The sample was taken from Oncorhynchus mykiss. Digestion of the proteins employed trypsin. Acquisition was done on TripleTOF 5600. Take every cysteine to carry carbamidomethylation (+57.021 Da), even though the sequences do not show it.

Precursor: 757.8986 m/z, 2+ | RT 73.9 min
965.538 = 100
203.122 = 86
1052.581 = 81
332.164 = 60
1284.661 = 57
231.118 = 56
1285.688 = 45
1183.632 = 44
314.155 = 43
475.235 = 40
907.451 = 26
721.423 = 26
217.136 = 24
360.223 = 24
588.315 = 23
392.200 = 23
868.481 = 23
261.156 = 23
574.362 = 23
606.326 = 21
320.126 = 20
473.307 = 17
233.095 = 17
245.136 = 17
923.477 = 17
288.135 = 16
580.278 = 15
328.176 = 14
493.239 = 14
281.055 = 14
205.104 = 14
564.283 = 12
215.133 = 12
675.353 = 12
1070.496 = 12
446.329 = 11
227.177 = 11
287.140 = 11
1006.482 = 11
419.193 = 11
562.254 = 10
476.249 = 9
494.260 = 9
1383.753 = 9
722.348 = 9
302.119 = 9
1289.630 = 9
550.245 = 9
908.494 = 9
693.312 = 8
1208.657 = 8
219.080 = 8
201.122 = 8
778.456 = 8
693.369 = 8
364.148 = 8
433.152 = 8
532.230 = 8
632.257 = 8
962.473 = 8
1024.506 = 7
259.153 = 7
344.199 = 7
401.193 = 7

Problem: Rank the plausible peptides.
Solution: MVTMSPFFTLVNK - probable

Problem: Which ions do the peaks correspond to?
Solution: 261.156 [y2] | 360.223 [y3] | 473.307 [y4] | 574.362 [y5] | 721.423 [y6] | 868.481 [y7] | 965.538 [y8] | 1052.581 [y9] | 1183.632 [y10] | 1284.661 [y11] | 1383.753 [y12] | 231.118 [b2] | 332.164 [b3] | 550.245 [b5] | 314.155 [b3-H2O] | 532.230 [b5-H2O] | 203.122 [a2] | 201.122 [internal VT] | 219.080 [internal MS] | 233.095 [internal TM] | 302.119 [internal TMS-H2O] | 320.126 [internal TMS] | 392.200 [internal PFF] | 606.326 [internal PFFTL]